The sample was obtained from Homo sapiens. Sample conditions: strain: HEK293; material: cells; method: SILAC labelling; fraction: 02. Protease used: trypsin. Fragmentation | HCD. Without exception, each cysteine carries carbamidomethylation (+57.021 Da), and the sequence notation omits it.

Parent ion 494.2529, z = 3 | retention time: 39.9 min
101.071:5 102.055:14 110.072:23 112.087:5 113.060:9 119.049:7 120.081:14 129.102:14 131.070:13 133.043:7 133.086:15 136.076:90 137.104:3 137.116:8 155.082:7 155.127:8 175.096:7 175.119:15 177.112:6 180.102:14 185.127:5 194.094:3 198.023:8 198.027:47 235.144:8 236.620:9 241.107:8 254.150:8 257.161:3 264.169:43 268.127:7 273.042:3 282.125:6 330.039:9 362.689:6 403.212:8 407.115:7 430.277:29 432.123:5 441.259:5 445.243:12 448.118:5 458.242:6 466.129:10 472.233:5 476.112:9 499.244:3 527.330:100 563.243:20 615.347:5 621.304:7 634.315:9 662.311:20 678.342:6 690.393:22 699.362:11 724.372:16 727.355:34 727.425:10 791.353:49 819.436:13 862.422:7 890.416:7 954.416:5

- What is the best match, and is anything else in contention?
  RM[Oxidation]VCVEYPGVVR
How sure: 99%
Runners-up: nothing close

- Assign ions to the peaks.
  {"y5": 527.330, "imm(Y)": 136.076, "b6": 791.353, "y5²⁺": 264.169, "b6-CH4SO": 727.355, "y4": 430.277, "y6": 690.393, "b4": 563.243, "b5": 662.311, "y1": 175.119, "imm(E)": 102.055, "y7": 819.436, "a5": 634.315, "PGV internal": 254.150, "b3": 403.212, "imm(C(cam))": 133.043, "b7-CH4SO": 890.416, "PG internal": 155.082, "b4²⁺": 282.125, "b7": 954.416, "imm(R-NH3)": 112.087, "y2-NH3": 257.161, "b4-CH4SO": 499.244}

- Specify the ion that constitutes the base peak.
  The m/z 527.330 peak is y5, meaning the last 5 residues (PGVVR), charge 1+.

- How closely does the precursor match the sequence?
  Against the calculated m/z of 494.2515, the error is +2.9 ppm.

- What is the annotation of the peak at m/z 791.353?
  Assignment for m/z 791.353: b6, i.e. the first 6 residues (RMVCVE), charge 1+.

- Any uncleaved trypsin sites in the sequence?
  1 found, after R1.